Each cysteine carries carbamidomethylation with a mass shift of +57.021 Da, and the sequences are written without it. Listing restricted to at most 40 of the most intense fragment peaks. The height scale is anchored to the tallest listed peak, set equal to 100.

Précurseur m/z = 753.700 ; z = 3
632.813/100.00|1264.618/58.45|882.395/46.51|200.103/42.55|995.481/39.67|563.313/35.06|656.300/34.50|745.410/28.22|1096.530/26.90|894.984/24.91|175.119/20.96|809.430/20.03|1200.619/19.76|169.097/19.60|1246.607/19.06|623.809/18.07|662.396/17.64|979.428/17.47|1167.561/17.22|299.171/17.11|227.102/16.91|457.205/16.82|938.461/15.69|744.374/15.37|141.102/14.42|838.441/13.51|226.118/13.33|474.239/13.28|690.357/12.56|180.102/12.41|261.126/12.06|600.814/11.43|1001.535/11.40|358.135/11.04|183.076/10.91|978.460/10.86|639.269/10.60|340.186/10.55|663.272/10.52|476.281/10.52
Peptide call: AQVQNDPEIPAGTEM[Oxidation]VSTTVR (secure)
Modifications: oxidation on M15; Chemical formula: C93H155N27O36S; Monoisotopic mass: 2258.0849 Da; Explained intensity: 76%; Cleavages seen: 11 of 20; Precursor neutral mass: 2258.078 Da; Residues the ladder does not order: A1-Q2, Q4-D6, P7-E8, G12-T13, E14-V16, T18-V20
Fragment matches:
y12++: 632.813
y12: 1264.618
b8: 882.395
b2: 200.103
b9: 995.481
y5: 563.313
b6: 656.300
y10: 1096.530
y1: 175.119
y12-CH4SO: 1200.619
PA internal: 169.097
y12-H2O: 1246.607
y12-H2O++: 623.809
y11: 1167.561
b3: 299.171
PE internal: 227.102
VQND internal: 457.205
y8: 938.461
PA-CO internal: 141.102
PAG internal: 226.118
y12-CH4SO++: 600.814
QND internal: 358.135
b2-NH3: 183.076
b9-NH3: 978.460
b6-NH3: 639.269
PEI internal: 340.186
y4: 476.281

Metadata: Peptides were produced with trypsin as the protease. MS/MS on Orbitrap Exploris 480, fragmentation by HCD.